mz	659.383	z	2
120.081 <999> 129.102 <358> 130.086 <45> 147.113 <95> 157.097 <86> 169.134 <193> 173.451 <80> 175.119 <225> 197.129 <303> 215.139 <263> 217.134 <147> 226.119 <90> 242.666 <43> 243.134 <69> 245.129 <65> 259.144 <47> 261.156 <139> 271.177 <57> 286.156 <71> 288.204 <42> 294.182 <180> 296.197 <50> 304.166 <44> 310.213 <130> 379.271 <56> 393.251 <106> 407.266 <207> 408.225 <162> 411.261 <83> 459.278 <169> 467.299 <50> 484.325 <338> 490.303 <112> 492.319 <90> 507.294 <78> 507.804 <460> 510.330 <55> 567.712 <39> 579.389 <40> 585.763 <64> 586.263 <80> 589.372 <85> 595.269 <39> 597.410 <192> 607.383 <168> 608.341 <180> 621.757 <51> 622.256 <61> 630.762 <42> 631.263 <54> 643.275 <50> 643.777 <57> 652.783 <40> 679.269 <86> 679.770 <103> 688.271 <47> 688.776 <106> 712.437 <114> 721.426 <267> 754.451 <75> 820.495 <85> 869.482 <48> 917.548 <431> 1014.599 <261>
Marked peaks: 120.081 (imm. F), 507.804 (y9++), 917.548 (y8), 129.102 (a2), 197.129 (int PV), 721.426 (y6), 215.139 (int IT), 1014.599 (y9), 407.266 (int PPVI), 169.134 (int PV-CO), 608.341 (y5), 294.182 (int PPV), 459.278 (y8++), 607.383 (int PPVITV), 408.225 (y3), 217.134 (int FP-CO), 261.156 (y2), 310.213 (int PVI), 147.113 (y1), 157.097 (b2), 820.495 (y7), 411.261 (int PVIT), 507.294 (y4), 286.156 (b3-H2O), 245.129 (int FP), 510.330 (int PVITV), 130.086 (y1-NH3), 304.166 (b3)
Proposed peptides:
* GVFPPVITVFNK 0.99
Mods: none; Chemical formula: C65H100N14O15; Theoretical neutral mass: 1316.7493 Da; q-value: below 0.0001; Protein match: Dihydrodipicolinate synthetase family (dapA, D5RB61); Organism: Fusobacterium nucleatum; Measured neutral mass: 1316.751 Da; Order not shown by the fragments: G1-V2

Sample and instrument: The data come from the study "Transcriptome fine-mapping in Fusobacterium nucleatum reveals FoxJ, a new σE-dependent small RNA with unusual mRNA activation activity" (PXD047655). The sample was prepared from Fusobacterium nucleatum subsp. nucleatum ATCC 23726. The sample: strain: ATCC 23726; material: cells; genome: NZ_CP028109.1. The proteins were cleaved with trypsin. Instrument = Orbitrap Fusion; fragmentation = HCD.